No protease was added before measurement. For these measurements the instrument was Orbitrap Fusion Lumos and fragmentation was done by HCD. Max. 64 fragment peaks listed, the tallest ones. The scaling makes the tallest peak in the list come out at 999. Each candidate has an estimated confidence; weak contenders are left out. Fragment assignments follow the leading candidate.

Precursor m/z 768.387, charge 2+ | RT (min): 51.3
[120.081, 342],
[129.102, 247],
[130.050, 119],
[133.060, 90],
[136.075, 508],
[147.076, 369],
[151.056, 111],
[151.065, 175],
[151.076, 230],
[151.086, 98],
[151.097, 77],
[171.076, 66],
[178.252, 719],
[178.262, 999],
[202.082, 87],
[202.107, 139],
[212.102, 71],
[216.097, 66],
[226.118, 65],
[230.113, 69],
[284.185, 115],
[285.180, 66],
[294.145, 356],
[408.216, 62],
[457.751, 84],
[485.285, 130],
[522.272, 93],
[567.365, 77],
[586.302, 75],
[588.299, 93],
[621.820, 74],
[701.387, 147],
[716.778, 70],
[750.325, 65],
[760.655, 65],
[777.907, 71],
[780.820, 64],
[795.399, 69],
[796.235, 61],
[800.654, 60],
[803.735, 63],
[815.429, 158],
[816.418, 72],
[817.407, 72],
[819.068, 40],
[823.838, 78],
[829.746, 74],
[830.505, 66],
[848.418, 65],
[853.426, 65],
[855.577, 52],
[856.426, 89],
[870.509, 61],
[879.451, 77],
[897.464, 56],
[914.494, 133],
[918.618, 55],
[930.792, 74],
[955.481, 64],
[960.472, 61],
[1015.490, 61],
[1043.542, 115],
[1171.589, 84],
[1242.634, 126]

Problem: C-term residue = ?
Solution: Glutamine (Q).

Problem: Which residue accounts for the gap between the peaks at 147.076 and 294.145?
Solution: The gap equals 147.069 and corresponds to phenylalanine (F), which has a residue mass of 147.068.

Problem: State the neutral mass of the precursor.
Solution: A neutral mass of 1534.759 Da follows from (m/z − 1.00728) × 2.

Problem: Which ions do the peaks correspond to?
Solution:
ion	m/z
y1	147.076
y2	294.145
b6	588.299
b7	701.387
b8	815.429
b8 2+	408.216
b9	914.494
b9 2+	457.751
b10	1043.542
b10 2+	522.272
b11	1171.589
b11 2+	586.302
b12	1242.634
b12 2+	621.820
y1-NH3	130.050
b2-H2O	171.076
b9-NH3	897.464
imm(F)	120.081

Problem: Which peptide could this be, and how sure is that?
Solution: TSAKEAINVEQAFQ (confidence 99%)

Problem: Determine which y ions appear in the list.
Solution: y1 and y2.